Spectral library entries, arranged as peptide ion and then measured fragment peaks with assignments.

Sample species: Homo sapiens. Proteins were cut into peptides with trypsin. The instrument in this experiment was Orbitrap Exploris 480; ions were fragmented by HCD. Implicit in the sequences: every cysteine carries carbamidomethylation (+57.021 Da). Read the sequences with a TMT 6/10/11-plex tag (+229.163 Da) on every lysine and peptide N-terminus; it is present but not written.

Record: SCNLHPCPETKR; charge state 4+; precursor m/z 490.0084
110.071;1000 (imm(H))
115.086;75
174.709;59
175.120;107 (y1)
199.108;126 (internal-PE-CO)
211.931;60
227.103;82 (internal-PE)
227.838;89
227.863;74
230.096;79 (internal-PC-CO)
230.170;514 (tag ion)
248.181;454
255.347;62
258.091;115 (internal-PC)
273.214;65
296.139;69
313.245;87
374.694;92
376.276;227
430.269;122 (y5++)
447.313;376
473.294;84
477.233;73 (b2)
510.277;141 (y6++)
558.806;582 (y7++)
563.279;80 (a3)
576.356;212
577.350;75
591.276;442 (b3)
673.410;367
676.367;247 (a4)
677.361;96
704.359;241 (b4)
770.344;62
796.346;96
859.510;116 (y5)
1194.964;62
Confidence: 99%

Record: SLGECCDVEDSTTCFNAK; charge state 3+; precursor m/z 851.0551
116.016;26
119.081;41
120.081;71 (imm(F))
133.043;225 (imm(C(cam)))
171.076;33
185.092;53
187.107;52
227.069;29
229.119;26 (internal-VE)
230.170;182 (tag ion)
254.113;25
262.085;39 (internal-TC)
268.093;25
276.064;120 (internal-CD)
280.111;63
296.087;27
308.679;41
314.098;34
317.199;96 (b1)
344.145;30 (internal-DVE)
345.083;32
376.275;298 (y1)
377.699;32
388.694;56
430.286;144 (b2)
436.094;106 (internal-CCD)
447.312;316 (y2)
487.307;122 (b3)
526.222;36
544.329;53 (y3-NH3)
560.353;36
561.355;440 (y3)
572.323;34
588.355;60 (a4)
615.351;38
616.349;502 (b4)
685.371;38
691.398;36 (y4-NH3)
707.421;25
708.423;398 (y4)
748.385;72 (a5)
776.380;300 (b5)
845.402;27
868.454;311 (y5)
908.416;64 (a6)
936.410;121 (b6)
969.501;208 (y6)
979.453;35
1033.429;39 (b7-H2O)
1050.443;66
1051.437;1000 (b7)
1070.549;72 (y7)
1121.553;28
1122.517;45 (a8)
1150.505;241 (b8)
1157.580;62 (y8)
1251.561;25 (a9)
1272.609;57 (y9)
1279.549;139 (b9)
1394.576;171 (b10)
1395.553;26
1401.651;41 (y10)
1463.600;33 (b11-H2O)
1481.609;46 (b11)
Confidence: 99%